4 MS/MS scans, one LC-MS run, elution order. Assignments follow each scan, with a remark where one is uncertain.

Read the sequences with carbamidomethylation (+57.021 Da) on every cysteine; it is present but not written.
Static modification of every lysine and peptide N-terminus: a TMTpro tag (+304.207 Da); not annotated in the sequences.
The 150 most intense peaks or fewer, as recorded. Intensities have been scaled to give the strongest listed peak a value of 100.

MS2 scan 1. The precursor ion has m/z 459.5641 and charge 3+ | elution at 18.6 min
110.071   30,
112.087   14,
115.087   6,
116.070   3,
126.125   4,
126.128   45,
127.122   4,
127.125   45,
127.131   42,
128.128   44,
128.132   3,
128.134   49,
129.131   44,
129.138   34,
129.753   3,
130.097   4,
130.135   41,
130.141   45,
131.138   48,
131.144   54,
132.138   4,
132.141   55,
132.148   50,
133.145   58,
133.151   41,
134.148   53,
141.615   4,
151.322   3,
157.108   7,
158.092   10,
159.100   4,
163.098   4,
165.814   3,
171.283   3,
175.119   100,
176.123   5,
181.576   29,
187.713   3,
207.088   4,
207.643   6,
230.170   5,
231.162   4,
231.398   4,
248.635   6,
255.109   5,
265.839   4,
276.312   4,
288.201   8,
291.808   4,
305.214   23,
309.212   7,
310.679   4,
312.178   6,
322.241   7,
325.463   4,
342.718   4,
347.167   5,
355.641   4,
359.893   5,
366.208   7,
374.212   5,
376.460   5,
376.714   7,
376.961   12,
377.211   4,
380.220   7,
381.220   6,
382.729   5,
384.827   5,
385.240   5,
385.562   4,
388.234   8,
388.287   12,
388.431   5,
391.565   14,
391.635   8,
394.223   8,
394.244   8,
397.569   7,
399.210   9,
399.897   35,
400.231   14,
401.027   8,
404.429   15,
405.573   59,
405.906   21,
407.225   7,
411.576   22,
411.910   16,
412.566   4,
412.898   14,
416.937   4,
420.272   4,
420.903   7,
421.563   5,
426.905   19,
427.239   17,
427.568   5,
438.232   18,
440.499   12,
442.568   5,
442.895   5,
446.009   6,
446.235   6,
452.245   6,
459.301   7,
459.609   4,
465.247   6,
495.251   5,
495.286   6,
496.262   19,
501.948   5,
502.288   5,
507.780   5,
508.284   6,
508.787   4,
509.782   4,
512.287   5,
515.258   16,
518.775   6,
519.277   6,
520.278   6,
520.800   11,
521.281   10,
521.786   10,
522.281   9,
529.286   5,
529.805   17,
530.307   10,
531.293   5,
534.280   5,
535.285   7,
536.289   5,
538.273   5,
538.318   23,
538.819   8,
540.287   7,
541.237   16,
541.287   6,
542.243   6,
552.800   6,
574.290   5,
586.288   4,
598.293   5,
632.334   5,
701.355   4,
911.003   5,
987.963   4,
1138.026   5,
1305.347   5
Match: RRM[+15.9949]S[+79.9663]VGDR (prob. 0.99)
Protein's organism: Mus musculus
Peaks accounted for: 175.119: y1; 347.167: y3; 446.235: y4; 231.162: b1(2+); 309.212: b2(2+); 382.729: b3(2+); 157.108: y1-H2O; 158.092: y1-NH3; 515.258: y5-H3PO4; 374.212: b3-NH3(2+); 495.286: b6-H3PO4(2+); 552.800: b7-H3PO4(2+); 426.905: precursor-H3PO4(3+); 438.232: precursor-CH4SO(3+); 112.087: imm R-NH3; 305.214: intact tag; 126.125: tag reporter; 126.128: tag reporter; 127.122: tag reporter; 127.125: tag reporter; 127.131: tag reporter; 128.128: tag reporter; 128.132: tag reporter; 128.134: tag reporter; 129.131: tag reporter; 129.138: tag reporter; 130.135: tag reporter; 130.141: tag reporter; 131.138: tag reporter; 131.144: tag reporter; 132.138: tag reporter; 132.141: tag reporter; 132.148: tag reporter; 133.145: tag reporter; 133.151: tag reporter; 134.148: tag reporter; 176.123: y1 M+1; 427.239: precursor-H3PO4(3+) M+1

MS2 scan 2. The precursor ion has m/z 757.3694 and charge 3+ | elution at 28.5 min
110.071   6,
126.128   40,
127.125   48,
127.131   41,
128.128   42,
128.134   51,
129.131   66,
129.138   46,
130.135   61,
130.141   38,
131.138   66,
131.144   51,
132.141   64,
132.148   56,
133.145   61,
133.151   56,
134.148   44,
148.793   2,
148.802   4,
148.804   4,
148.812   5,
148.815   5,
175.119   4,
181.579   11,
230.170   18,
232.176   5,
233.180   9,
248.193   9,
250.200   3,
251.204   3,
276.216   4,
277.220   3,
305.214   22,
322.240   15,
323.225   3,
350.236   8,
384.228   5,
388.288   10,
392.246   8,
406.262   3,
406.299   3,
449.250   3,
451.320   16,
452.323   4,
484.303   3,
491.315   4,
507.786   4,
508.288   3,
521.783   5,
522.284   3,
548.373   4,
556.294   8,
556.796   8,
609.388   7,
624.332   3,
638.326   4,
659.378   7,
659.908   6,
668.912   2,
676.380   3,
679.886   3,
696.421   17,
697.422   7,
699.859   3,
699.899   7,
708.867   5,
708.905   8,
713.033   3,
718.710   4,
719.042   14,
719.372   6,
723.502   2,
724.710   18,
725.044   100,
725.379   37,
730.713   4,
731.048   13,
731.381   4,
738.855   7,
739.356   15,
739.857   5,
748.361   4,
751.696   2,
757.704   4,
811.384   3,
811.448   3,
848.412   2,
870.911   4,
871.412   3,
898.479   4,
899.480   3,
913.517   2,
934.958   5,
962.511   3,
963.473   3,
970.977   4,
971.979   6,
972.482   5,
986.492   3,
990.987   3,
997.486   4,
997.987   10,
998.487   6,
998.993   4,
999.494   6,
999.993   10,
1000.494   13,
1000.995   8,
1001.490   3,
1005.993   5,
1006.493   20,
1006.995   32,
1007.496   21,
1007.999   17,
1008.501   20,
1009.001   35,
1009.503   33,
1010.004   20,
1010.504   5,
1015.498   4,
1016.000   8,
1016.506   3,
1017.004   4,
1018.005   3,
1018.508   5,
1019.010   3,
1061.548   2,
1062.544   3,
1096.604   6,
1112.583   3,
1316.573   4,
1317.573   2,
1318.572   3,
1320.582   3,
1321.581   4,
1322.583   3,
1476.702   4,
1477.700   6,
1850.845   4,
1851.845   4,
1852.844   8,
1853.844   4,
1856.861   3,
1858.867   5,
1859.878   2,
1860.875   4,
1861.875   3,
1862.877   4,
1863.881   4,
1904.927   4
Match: SVHREES[+79.9663]YSDSGTK (prob. 0.99)
Protein's organism: Mus musculus
Peaks accounted for: 451.320: y1; 609.388: y3; 696.421: y4; 811.448: y5; 898.479: y6; 1061.548: y7; 392.246: b1; 491.315: b2; 913.517: b5; 521.783: b6(2+); 384.228: b4-NH3(2+); 556.294: b7-H3PO4(2+); 1476.702: b10-H3PO4; 738.855: b10-H3PO4(2+); 724.710: precursor-H3PO4(3+); 751.696: precursor-NH3(3+); 110.071: imm H; 305.214: intact tag; 126.128: tag reporter; 127.125: tag reporter; 127.131: tag reporter; 128.128: tag reporter; 128.134: tag reporter; 129.131: tag reporter; 129.138: tag reporter; 130.135: tag reporter; 130.141: tag reporter; 131.138: tag reporter; 131.144: tag reporter; 132.141: tag reporter; 132.148: tag reporter; 133.145: tag reporter; 133.151: tag reporter; 134.148: tag reporter; 452.323: y1 M+1; 522.284: b6(2+) M+1; 556.796: b7-H3PO4(2+) M+1; 697.422: y4 M+1; 899.480: y6 M+1; 1062.544: y7 M+1; 1477.700: b10-H3PO4 M+1

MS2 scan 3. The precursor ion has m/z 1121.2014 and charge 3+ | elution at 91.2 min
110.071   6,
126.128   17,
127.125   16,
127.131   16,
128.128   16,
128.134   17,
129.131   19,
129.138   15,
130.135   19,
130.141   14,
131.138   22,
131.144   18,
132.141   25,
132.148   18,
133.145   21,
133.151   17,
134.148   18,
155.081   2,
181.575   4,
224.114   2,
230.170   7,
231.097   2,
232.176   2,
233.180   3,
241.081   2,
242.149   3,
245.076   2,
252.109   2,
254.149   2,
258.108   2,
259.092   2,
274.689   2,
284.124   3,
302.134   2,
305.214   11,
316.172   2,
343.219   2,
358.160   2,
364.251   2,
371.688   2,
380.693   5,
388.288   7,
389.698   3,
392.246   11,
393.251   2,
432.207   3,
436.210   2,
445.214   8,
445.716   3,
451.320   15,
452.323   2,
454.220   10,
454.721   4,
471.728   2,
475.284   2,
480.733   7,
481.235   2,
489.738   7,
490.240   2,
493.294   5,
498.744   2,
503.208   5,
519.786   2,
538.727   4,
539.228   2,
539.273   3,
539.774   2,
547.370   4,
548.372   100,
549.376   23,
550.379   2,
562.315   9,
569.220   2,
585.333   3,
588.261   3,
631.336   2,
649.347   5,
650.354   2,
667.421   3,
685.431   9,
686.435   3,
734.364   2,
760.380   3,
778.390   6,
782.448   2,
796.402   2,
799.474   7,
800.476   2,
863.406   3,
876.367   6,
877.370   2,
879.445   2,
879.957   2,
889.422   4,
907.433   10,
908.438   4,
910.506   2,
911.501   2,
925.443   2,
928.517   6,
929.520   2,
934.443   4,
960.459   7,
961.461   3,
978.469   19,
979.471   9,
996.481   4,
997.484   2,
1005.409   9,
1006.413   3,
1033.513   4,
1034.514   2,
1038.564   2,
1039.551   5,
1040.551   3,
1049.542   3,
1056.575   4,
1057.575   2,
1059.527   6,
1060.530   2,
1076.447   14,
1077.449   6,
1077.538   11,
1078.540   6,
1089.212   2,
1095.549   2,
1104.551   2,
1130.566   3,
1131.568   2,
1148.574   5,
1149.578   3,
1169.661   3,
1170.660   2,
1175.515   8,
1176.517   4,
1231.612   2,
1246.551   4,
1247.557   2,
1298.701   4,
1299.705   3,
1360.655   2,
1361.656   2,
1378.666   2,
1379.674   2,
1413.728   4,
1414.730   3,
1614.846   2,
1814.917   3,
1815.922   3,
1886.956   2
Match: STS[+79.9663]SEEAVATEAGGSSLDELQENHPK (prob. 0.70); STSS[+79.9663]EEAVATEAGGSSLDELQENHPK (prob. 0.25)
Protein's organism: Mus musculus
Peaks accounted for (first sequence): 451.320: y1; 548.372: y2; 274.689: y2(2+); 685.431: y3; 343.219: y3(2+); 799.474: y4; 928.517: y5; 1056.575: y6; 1169.661: y7; 585.333: y7(2+); 1298.701: y8; 1413.728: y9; 879.445: y13(2+); 1814.917: y14; 392.246: b1; 493.294: b2; 876.367: b5; 1005.409: b6; 1076.447: b7; 1175.515: b8; 1246.551: b9; 667.421: y3-H2O; 782.448: y4-NH3; 910.506: y5-H2O; 1038.564: y6-H2O; 1039.551: y6-NH3; 519.786: y6-H2O(2+); 475.284: b2-H2O; 562.315: b3-H3PO4; 649.347: b4-H3PO4; 778.390: b5-H3PO4; 907.433: b6-H3PO4; 978.469: b7-H3PO4; 1077.538: b8-H3PO4; 1148.574: b9-H3PO4; 1378.666: b11-H3PO4; 364.251: a1; 224.114: int NH-CO; 231.097: int TE; 241.081: int EE-H2O; 242.149: int LQ; 245.076: int DE; 252.109: int NH; 258.108: int QE; 259.092: int EE; 284.124: int ATE-H2O; 302.134: int ATE; 358.160: int LDE; 110.071: imm H; 305.214: intact tag; 126.128: tag reporter; 127.125: tag reporter; 127.131: tag reporter; 128.128: tag reporter; 128.134: tag reporter; 129.131: tag reporter; 129.138: tag reporter; 130.135: tag reporter; 130.141: tag reporter; 131.138: tag reporter; 131.144: tag reporter; 132.141: tag reporter; 132.148: tag reporter; 133.145: tag reporter; 133.151: tag reporter; 134.148: tag reporter; 393.251: b1 M+1; 452.323: y1 M+1; 549.376: y2 M+1; 550.379: y2 M+2; 650.354: b4-H3PO4 M+1; 686.435: y3 M+1; 800.476: y4 M+1; 877.370: b5 M+1; 908.438: b6-H3PO4 M+1; 911.501: y5-H2O M+1; 929.520: y5 M+1; 979.471: b7-H3PO4 M+1; 1006.413: b6 M+1; 1040.551: y6-NH3 M+1; 1057.575: y6 M+1; 1077.449: b7 M+1; 1078.540: b8-H3PO4 M+1; 1149.578: b9-H3PO4 M+1; 1170.660: y7 M+1; 1176.517: b8 M+1; 1247.557: b9 M+1; 1299.705: y8 M+1; 1379.674: b11-H3PO4 M+1; 1414.730: y9 M+1; 1815.922: y14 M+1

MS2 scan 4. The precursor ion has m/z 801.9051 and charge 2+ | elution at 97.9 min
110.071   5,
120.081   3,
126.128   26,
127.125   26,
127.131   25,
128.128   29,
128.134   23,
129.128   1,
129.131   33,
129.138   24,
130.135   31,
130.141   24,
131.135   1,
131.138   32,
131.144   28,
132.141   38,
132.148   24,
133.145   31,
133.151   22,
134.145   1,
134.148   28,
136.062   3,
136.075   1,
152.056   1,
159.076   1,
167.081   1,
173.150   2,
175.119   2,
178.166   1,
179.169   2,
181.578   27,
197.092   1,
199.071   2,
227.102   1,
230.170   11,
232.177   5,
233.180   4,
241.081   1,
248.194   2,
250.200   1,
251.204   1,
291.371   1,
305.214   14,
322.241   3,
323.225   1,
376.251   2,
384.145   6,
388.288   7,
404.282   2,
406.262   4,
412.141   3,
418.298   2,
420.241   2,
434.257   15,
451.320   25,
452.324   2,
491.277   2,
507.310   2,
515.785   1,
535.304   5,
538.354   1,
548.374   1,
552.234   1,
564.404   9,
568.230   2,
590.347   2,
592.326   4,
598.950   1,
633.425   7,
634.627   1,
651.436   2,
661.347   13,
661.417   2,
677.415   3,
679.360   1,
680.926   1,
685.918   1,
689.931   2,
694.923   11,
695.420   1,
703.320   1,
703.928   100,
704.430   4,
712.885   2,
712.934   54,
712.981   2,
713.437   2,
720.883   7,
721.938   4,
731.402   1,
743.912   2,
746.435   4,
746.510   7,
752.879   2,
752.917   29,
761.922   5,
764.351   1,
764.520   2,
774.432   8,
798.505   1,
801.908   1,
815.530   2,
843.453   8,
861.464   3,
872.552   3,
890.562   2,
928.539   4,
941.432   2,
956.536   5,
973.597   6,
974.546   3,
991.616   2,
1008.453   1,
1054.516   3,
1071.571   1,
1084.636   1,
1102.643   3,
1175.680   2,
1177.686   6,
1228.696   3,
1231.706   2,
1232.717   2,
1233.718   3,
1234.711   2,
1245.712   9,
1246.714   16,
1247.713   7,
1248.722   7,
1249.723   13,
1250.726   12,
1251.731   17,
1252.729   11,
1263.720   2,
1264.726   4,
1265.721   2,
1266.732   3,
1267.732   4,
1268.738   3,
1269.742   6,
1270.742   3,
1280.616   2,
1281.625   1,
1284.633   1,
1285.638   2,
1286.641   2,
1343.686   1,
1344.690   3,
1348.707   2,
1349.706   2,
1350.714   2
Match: ETGS[+79.9663]LS[+79.9663]LK (prob. 0.99)
Protein's organism: Mus musculus
Peaks accounted for: 451.320: y1; 564.404: y2; 731.402: y3; 434.257: b1; 535.304: b2; 592.326: b3; 633.425: y3-H3PO4; 746.510: y4-H3PO4; 1071.571: y7-H3PO4; 661.347: b4-H3PO4; 774.432: b5-H3PO4; 941.432: b6-H3PO4; 1054.516: b7-H3PO4; 406.262: a1; 507.310: a2; 752.917: precursor-H3PO4(2+); 801.908: precursor(2+); 305.214: intact tag; 126.128: tag reporter; 127.125: tag reporter; 127.131: tag reporter; 128.128: tag reporter; 128.134: tag reporter; 129.128: tag reporter; 129.131: tag reporter; 129.138: tag reporter; 130.135: tag reporter; 130.141: tag reporter; 131.135: tag reporter; 131.138: tag reporter; 131.144: tag reporter; 132.141: tag reporter; 132.148: tag reporter; 133.145: tag reporter; 133.151: tag reporter; 134.145: tag reporter; 134.148: tag reporter; 452.324: y1 M+1

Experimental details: Species sampled: Mus musculus. Sample conditions: material: bone marrow-derived macrophages. The protease used was trypsin. Data were collected with HCD fragmentation on Orbitrap Eclipse.